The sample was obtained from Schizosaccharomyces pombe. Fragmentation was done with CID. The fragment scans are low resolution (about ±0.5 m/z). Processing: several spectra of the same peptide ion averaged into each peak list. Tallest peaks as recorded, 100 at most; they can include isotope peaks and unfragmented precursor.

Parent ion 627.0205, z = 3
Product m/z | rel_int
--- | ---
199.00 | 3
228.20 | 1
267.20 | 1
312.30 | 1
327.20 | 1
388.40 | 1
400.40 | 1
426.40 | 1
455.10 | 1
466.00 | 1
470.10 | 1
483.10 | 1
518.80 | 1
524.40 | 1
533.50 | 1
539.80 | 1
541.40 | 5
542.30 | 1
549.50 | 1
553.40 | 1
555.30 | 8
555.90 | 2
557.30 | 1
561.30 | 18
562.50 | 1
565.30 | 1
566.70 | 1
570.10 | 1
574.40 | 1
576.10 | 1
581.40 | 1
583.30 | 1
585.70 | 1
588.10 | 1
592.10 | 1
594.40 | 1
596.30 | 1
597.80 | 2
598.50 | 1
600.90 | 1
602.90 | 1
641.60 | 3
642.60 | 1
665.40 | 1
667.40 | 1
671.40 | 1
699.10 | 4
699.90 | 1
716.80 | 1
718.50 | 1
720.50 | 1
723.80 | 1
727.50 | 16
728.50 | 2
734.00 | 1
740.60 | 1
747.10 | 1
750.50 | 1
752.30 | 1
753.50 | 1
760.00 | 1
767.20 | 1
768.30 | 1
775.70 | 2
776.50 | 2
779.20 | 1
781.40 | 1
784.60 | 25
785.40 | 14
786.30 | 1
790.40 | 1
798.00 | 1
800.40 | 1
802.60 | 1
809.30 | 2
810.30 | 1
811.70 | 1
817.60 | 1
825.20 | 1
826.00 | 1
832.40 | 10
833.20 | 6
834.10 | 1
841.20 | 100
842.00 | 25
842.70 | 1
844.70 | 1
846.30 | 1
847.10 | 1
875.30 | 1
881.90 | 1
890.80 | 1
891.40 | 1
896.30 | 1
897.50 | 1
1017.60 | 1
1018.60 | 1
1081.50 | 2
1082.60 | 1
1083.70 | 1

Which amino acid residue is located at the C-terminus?
Arginine, R.

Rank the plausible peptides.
{"VVINGDSLPSILM(+15.99)HVIR": "99%"}

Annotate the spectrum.
841.20 = y15²⁺; 784.60 = y14²⁺ or y6; 561.30 = y15³⁺; 727.50 = y13²⁺; 832.40 = y15-NH3²⁺ or y15-H2O²⁺; 555.30 = y15-H2O³⁺ or y15-NH3³⁺; 541.40 = y9²⁺; 699.10 = y12²⁺; 641.60 = y11²⁺; 199.00 = b2; 1081.50 = y9; 1082.60 = y9 M+1